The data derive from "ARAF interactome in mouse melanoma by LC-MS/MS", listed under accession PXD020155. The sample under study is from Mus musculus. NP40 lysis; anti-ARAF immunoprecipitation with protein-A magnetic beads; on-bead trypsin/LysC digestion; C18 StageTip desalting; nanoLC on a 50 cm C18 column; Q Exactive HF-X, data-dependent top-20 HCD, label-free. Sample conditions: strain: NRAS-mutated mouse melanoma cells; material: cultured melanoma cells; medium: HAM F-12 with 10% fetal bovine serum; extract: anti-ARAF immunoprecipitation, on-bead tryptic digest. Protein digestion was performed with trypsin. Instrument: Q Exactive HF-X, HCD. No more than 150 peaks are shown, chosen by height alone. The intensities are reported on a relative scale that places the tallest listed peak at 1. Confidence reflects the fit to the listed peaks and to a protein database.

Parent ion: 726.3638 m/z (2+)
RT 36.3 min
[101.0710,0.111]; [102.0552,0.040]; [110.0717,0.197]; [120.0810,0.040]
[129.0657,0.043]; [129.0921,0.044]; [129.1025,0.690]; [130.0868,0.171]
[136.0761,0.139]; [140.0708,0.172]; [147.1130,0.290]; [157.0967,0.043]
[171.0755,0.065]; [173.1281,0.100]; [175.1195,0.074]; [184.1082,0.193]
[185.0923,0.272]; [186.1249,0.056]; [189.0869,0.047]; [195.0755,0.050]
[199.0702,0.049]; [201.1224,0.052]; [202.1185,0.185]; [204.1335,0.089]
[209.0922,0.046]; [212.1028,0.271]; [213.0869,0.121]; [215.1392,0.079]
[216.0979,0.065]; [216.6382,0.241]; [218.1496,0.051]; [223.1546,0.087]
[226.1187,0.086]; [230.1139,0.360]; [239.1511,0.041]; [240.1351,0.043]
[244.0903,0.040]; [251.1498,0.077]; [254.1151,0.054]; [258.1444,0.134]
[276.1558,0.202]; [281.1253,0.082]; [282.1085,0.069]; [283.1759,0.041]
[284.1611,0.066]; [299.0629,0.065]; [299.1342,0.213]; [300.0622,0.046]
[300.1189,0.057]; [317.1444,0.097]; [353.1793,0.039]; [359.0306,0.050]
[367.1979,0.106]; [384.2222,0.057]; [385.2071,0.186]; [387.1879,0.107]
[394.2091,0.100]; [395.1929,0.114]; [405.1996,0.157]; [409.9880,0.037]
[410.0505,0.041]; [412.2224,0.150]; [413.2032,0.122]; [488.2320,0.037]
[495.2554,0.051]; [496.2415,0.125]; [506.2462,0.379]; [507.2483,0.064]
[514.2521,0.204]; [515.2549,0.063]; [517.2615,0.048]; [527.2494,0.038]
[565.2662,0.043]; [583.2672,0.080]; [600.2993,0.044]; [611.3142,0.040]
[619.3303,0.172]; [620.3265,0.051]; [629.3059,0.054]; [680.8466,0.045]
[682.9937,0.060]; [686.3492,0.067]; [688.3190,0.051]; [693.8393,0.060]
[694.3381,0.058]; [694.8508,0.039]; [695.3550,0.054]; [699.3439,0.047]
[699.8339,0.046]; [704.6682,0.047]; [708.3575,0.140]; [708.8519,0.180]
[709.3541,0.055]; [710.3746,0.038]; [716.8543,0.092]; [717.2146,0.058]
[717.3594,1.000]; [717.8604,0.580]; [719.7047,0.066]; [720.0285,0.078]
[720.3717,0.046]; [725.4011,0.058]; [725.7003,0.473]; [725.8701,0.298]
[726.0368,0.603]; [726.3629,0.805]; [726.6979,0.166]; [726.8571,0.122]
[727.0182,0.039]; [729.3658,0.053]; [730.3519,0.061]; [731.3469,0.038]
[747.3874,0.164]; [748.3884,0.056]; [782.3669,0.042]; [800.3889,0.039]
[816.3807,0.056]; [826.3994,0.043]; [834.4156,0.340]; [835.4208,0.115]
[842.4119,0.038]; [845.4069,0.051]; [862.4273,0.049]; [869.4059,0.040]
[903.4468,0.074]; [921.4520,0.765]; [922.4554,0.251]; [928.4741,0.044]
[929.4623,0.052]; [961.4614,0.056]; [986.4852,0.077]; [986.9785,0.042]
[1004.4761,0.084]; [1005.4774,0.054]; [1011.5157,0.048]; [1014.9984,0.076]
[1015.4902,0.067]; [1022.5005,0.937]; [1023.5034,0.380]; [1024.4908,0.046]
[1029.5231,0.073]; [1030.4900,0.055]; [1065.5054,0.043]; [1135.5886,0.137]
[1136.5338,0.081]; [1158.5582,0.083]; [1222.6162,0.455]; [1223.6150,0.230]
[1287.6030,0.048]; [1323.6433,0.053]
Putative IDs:
  QTSLTSSQLTEEK (99%)
Mods: none; Theoretical neutral mass: 1450.7151 Da; Mass error: -1.4 ppm; Matched intensity: 59%; Stretches of unproven order: Q1-T2
Peak identities:
| m/z | ion |
|---|---|
| 147.11 | y1 |
| 276.16 | y2 |
| 405.20 | y3 |
| 506.25 | y4 |
| 619.33 | y5 |
| 747.39 | y6 |
| 834.42 | y7 |
| 921.45 | y8 |
| 1022.50 | y9 |
| 1135.59 | y10 |
| 1222.62 | y11 |
| 230.11 | b2 |
| 317.14 | b3 |
| 129.10 | y1-H2O |
| 130.09 | y1-NH3 |
| 258.14 | y2-H2O |
| 387.19 | y3-H2O |
| 488.23 | y4-H2O |
| 903.45 | y8-H2O |
| 212.10 | b2-H2O |
| 213.09 | b2-NH3 |
| 299.13 | b3-H2O |
| 300.12 | b3-NH3 |
| 412.22 | b4-H2O |
| 413.20 | b4-NH3 |
| 514.25 | b5-NH3 |
| 600.30 | b6-H2O |
| 688.32 | b7-NH3 |
| 816.38 | b8-NH3 |
| 928.47 | b9-H2O |
| 929.46 | b9-NH3 |
| 1029.52 | b10-H2O |
| 1158.56 | b11-H2O |
| 1287.60 | b12-H2O |
| 101.07 | a1 |
| 202.12 | a2 |
| 717.36 | precursor-H2O^2+ |
| 726.36 | precursor^2+ |
| 171.08 | int(TS-H2O) |
| 173.13 | int(SL-CO) |
| 189.09 | int(TS) |
| 201.12 | int(SL) |
| 215.14 | int(LT) |
| 216.10 | int(SQ) |
| 102.06 | imm(E) |
| 507.25 | y4 iso1 |
| 515.25 | b5-NH3 iso1 |
| 717.86 | precursor-H2O^2+ iso1 |
| 748.39 | y6 iso1 |
| 835.42 | y7 iso1 |
| 922.46 | y8 iso1 |
| 1023.50 | y9 iso1 |
| 1223.62 | y11 iso1 |